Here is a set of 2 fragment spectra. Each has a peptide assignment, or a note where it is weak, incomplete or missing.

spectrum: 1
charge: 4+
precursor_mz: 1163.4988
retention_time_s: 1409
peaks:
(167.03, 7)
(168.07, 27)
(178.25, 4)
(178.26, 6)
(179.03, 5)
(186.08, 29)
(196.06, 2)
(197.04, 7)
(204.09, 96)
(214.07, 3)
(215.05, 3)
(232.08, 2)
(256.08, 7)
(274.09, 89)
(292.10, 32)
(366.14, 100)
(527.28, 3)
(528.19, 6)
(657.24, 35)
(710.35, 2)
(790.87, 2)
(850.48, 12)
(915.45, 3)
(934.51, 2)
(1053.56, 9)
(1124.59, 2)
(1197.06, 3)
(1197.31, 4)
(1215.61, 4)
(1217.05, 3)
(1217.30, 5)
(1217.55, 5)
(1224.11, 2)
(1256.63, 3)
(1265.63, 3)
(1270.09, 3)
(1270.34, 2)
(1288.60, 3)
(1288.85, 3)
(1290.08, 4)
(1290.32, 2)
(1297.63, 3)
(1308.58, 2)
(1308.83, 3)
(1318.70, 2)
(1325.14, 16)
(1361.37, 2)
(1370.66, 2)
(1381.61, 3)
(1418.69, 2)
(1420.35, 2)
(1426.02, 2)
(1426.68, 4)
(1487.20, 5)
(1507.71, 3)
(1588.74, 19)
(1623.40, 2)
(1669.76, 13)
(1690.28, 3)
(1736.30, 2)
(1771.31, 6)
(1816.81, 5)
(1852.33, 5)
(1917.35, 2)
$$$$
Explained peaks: nothing assigned
Possible sequences: not identified
Observed mass: 4649.966 Da

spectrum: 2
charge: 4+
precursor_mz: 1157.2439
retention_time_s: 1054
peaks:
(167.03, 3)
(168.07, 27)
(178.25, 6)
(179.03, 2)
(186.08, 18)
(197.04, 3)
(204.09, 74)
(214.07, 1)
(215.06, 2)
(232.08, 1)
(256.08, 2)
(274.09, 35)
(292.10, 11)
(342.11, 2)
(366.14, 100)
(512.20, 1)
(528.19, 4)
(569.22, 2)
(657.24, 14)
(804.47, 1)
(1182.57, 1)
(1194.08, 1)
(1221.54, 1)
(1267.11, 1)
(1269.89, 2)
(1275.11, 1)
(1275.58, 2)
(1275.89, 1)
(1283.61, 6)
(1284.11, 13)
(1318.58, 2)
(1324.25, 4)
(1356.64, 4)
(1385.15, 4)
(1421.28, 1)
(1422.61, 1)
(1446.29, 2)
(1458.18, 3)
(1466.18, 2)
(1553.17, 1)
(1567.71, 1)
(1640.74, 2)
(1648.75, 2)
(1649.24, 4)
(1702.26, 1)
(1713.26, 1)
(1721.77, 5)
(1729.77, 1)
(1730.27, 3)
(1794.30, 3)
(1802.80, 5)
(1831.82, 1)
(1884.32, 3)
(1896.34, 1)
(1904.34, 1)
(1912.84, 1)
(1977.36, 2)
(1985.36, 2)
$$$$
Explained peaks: nothing assigned
Possible sequences: no reliable match
Observed mass: 4624.946 Da

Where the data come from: This one is from Homo sapiens. Experimental condition: material: blood plasma IgG; clinical group: healthy control. Cleaved with trypsin. Note that the data were acquired on Orbitrap Fusion Lumos with HCD fragmentation.